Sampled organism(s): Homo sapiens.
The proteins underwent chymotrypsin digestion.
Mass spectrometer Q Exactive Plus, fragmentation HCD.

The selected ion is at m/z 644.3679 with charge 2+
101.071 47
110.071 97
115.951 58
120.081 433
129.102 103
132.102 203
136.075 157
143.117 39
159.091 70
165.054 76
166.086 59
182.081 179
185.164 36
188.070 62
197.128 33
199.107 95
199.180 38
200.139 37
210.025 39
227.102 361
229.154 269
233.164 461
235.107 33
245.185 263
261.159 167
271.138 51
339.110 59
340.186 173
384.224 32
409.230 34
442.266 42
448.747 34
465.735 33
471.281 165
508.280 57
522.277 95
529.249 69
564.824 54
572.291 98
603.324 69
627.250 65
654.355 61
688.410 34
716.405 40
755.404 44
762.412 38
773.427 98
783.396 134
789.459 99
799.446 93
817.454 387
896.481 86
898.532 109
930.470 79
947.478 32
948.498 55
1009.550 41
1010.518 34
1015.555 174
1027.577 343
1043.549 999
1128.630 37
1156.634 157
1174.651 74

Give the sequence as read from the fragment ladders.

The precursor sits at m/z 644.3679 with charge 2+, so the neutral mass is 1286.721 Da.

The y series goes from the C-terminus, and its starting value is water plus a proton (19.018):
y1 132.102: +113.084 = L/I
y2 245.185: +113.083 = L/I
y4 471.281: +226.096 = a gap (could be E + P, in either order)
y ion 898.532: +427.251 = residues left unassigned
y ion 1027.577: +129.045 = E
y ion 1174.651: +147.074 = F
Spacing between the final y ion and MH+: 113.08 = L/I

b ladder as read from the N-terminus, with a proton (1.007) as the base:
b2 261.159: +260.152 = a gap (could be F + L/I, in either order)
b ion 603.324: +342.165 = a gap (could be R + W, in either order)
b ion 716.405: +113.081 = L/I
b ion 817.454: +101.049 = T
b ion 1043.549: +226.095 = a gap (could be E + P, in either order)
b ion 1156.634: +113.085 = L/I
(MH+ - H2O) less the final b ion: 113.08 = L/I

The complement of y 898.532 lies 213.12 from b 603.324: a gap (could be G + R, or N + V, in either order)

So far the sequence reads LFE[213.12 Da]LT[226.095 Da]LL, with masses in place of the unread parts. Any L could be I.

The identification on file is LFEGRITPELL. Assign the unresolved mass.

GR weighs 213.123, for the gap of 213.12.
PE weighs 226.095, for the gap of 226.095.
Calculated mass 1286.723 Da; observed 1286.721 Da.

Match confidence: 0.99
Assignments: {"b9+": 1043.549, "a2+": 233.164, "imm(F)": 120.081, "b7+": 817.454, "int. PE": 227.102, "y9+": 1027.577, "y2+": 245.185, "y1+": 132.102, "a9+": 1015.555, "int. PEL": 340.186, "b2+": 261.159, "y4+": 471.281, "b10+": 1156.634, "y8+": 898.532, "a7+": 789.459, "b9++": 522.277, "int. TP": 199.107, "b7-H2O+": 799.446, "y10+": 1174.651, "b5+": 603.324, "b6+": 716.405, "b7++": 409.230, "a6+": 688.410, "b8-H2O++": 448.747}